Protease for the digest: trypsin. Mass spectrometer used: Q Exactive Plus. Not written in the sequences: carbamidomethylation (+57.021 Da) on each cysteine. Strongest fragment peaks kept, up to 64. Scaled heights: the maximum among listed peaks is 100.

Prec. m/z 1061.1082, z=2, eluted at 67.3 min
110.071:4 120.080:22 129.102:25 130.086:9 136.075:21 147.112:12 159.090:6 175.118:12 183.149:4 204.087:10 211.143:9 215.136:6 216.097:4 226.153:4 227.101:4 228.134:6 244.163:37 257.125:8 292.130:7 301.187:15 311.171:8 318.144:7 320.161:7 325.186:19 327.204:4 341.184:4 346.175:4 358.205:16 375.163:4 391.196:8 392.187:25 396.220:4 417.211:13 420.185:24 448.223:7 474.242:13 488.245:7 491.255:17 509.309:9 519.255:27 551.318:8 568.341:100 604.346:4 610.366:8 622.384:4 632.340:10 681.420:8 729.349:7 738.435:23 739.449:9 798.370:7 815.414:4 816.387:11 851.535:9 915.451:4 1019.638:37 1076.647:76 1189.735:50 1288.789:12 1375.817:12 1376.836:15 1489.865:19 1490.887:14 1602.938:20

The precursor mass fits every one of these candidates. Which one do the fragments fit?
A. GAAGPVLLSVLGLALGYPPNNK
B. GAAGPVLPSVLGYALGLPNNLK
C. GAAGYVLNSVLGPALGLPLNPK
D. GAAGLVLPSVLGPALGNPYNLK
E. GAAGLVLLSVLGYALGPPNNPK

Option C. b and y ions that find a matching peak: 2 for A, 2 for B, 17 for C, 2 for D and 4 for E.

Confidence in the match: firm
Matched peaks: y1-H2O at 129.102; y1-NH3 at 130.086; imm. Y at 136.075; y1 at 147.112; int. LP-CO at 183.149; int. LP at 211.143; y2-H2O at 226.153; int. LN at 228.134; y2 at 244.163; b4 at 257.125; int. AGY at 292.130; int. GYV at 320.161; int. PLN at 325.186; y3-NH3 at 341.184; y3 at 358.205; int. AGYV at 391.196; a5 at 392.187; b5 at 420.185; a6 at 491.255; b6 at 519.255; y5-NH3 at 551.318; y5 at 568.341; a7 at 604.346; b7 at 632.340; y6 at 681.420; b8-NH3 at 729.349; y7 at 738.435; b9-H2O at 815.414; b9-NH3 at 816.387; y8 at 851.535; b10-NH3 at 915.451; y10 at 1019.638; y11 at 1076.647; y12 at 1189.735; y13 at 1288.789; y14 at 1375.817; y15 at 1489.865; y16 at 1602.938